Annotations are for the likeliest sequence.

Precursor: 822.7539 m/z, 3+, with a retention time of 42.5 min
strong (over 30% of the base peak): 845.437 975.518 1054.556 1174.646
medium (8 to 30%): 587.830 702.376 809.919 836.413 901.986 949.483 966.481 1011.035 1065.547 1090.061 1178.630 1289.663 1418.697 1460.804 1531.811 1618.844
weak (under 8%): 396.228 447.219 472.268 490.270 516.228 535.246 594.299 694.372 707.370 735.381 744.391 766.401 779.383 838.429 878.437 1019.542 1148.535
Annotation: y5+ 535.246, y8+ +TSL 836.413, y9+ +L 949.483, y11+ +PK 1174.646, y11++ 587.830, y12+ +D 1289.663, y13+ +E 1418.697, y14+ +L 1531.811, y14++ 766.401, y15+ +S 1618.844, y15++ 809.919, y16++ +A 845.437, y17++ +L 901.986, y18++ +F 975.518, y19++ +A 1011.035, y20++ +S 1054.556, y21++ +A 1090.061
First choice: TDAASAFLASLEDPKLTSLSDASR
Estimated confidence: firm
Modifications: none
Formula: C105H172N28O40
Calculated monoisotopic mass: 2465.2286 Da
Matched intensity: 72%
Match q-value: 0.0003
Residues whose order the peaks leave open: T1-A3, P14-K15, T17-L19, S20-R24

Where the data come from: Derived from Arabidopsis thaliana. Recorded for this sample: material: rosette leaf, StrepTactin affinity eluate. The proteins underwent trypsin digestion. The peptides were measured on Q Exactive.